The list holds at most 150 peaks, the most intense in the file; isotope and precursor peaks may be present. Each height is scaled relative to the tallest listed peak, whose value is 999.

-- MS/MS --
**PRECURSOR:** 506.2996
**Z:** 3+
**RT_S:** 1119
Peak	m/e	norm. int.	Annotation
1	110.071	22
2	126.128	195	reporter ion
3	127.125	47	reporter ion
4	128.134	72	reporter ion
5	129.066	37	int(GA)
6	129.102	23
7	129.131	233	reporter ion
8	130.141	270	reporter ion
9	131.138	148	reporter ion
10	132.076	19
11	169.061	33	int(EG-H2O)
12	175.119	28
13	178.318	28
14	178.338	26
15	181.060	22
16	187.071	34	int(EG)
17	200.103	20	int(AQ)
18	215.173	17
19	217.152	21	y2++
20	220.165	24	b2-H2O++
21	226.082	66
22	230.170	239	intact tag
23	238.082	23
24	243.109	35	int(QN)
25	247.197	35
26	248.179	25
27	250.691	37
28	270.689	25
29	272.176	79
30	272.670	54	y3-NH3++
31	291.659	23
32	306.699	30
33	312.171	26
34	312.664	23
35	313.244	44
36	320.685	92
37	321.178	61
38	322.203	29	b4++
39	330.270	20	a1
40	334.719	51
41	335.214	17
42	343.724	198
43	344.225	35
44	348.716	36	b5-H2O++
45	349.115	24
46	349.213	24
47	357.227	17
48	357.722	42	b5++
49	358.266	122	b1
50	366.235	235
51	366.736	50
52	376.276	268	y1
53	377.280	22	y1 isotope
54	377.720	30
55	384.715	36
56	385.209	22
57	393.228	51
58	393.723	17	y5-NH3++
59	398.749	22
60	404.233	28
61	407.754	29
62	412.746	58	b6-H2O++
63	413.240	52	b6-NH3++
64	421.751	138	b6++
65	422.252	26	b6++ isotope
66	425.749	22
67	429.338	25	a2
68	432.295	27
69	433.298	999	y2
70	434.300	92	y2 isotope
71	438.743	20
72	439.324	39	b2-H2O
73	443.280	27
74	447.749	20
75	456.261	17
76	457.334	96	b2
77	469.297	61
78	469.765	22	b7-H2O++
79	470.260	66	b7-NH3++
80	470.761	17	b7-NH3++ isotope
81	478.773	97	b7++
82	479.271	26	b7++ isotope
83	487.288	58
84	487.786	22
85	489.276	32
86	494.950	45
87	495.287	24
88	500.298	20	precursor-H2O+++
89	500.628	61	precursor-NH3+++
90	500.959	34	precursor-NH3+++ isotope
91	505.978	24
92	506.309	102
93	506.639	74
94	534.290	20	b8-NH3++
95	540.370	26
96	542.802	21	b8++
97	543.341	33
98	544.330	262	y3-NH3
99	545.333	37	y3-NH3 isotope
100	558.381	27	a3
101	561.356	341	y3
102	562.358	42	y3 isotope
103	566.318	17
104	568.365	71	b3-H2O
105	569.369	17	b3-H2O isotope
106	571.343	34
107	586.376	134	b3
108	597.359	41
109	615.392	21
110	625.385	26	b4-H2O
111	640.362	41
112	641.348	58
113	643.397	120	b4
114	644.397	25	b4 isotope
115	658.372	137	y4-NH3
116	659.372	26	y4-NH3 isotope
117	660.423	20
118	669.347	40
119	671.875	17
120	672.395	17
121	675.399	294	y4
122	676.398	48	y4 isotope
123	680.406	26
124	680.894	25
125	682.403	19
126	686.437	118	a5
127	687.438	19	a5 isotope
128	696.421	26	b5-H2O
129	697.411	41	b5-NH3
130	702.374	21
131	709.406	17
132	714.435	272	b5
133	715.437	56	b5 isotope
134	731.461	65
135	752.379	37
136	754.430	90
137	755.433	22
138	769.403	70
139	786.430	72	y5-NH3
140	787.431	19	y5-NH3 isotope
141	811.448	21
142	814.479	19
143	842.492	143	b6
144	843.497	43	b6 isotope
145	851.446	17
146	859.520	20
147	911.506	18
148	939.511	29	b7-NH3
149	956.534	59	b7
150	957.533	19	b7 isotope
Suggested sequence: [+229.1629]-KVEGAQNQGK[+229.1629] (60%); alternatively K[+229.1629]VEGAQNQGK[+229.1629] (35%)
Source protein: Ribosome-binding protein 1 (RRBP1, Q9P2E9)
Precursor neutral mass: 1515.877 Da

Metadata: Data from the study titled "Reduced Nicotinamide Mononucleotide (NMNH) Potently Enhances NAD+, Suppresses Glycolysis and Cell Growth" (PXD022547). This sample is of Homo sapiens origin. The study tests whether reduced nicotinamide mononucleotide (NMNH) raises NAD+ and NADH more strongly than NMN and how it affects glycolysis, the TCA cycle and cell growth. Proteomics of human cultured cells treated with NMNH or control used TMT sixplex labelling, so each run holds a mix of conditions, apparently split into HPLC fractions. Peptides were produced with trypsin as the protease. MS instrument: Orbitrap Fusion Lumos | fragmentation: HCD.